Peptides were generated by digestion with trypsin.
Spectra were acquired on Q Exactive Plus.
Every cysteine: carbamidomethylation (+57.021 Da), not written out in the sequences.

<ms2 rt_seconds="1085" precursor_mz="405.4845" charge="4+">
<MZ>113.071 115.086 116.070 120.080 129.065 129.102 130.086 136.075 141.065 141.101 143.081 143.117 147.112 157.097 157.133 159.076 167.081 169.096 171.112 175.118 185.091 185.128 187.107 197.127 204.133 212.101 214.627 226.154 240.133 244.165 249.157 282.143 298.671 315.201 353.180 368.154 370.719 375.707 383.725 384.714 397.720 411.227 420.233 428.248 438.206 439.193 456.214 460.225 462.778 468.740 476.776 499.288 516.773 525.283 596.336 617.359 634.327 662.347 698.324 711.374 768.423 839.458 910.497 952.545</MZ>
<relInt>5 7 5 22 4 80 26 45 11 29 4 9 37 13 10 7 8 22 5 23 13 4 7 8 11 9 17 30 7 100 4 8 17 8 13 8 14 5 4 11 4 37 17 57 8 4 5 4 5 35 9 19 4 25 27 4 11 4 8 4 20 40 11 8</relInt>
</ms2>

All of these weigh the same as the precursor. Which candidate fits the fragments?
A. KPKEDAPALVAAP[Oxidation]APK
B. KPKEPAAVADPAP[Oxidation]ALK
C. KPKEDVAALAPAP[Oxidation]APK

C
Matches among the b and y ions: 8 for A, 2 for B and 15 for C.

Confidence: fairly confident, 90%
Annotation:
- 244.165: y2
- 129.102: y1-H2O
- 428.248: y4
- 839.458: b8
- 147.112: y1
- 411.227: y4-NH3
- 226.154: b2
- 141.101: internal AP-CO
- 596.336: y6
- 130.086: y1-NH3
- 169.096: internal AP
- 768.423: b7
- 499.288: y5
- 298.671: y6^2
- 214.627: y4^2
- 420.233: b8^2
- 157.097: internal AP[Oxidation]-CO
- 185.091: internal AP[Oxidation]
- 353.180: internal APAP[Oxidation]
- 384.714: b7^2
- 157.133: internal AL-CO
- 143.117: internal VA-CO
- 476.776: b9^2
- 282.143: internal PAP[Oxidation]
- 315.201: y3
- 952.545: b9
- 240.133: internal APA
- 115.086: internal AA-CO
- 171.112: internal VA
- 375.707: b7-H2O^2
- 143.081: internal AA
- 185.128: internal AL